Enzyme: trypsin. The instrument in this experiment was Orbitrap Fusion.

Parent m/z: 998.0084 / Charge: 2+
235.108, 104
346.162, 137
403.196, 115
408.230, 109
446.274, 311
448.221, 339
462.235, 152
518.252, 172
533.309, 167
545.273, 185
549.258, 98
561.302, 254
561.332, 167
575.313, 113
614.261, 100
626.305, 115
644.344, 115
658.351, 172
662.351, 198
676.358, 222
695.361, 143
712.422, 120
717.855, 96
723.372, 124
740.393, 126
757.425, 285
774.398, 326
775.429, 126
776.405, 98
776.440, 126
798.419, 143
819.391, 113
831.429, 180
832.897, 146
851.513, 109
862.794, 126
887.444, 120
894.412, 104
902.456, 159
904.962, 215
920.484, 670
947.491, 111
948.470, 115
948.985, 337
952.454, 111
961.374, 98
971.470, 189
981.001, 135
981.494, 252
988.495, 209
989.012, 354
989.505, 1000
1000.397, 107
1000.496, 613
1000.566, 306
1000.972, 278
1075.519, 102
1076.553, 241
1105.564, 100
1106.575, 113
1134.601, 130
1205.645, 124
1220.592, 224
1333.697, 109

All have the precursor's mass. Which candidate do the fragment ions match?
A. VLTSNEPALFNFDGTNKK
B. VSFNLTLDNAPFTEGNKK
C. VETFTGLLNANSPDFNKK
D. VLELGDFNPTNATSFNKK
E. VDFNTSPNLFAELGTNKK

B
Ion types: b and y; matched: 4 for A, 16 for B, 1 for C, 2 for D and 1 for E.

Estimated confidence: very high
Matched peaks:
mz,ion
446.274,y4
575.313,y5
676.358,y6
920.484,y8
1105.564,y10
1220.592,y11
1333.697,y12
717.855,y13 2+
774.398,y14 2+
831.429,y15 2+
904.962,y16 2+
948.470,y17 2+
448.221,b4
561.302,b5
662.351,b6
775.429,b7
658.351,y6-H2O
902.456,y8-H2O
644.344,b6-H2O
757.425,b7-H2O
533.309,a5
989.012,prec-H2O 2+
989.505,prec-NH3 2+
235.108,internal SF
462.235,internal SFNL
1106.575,y10 13C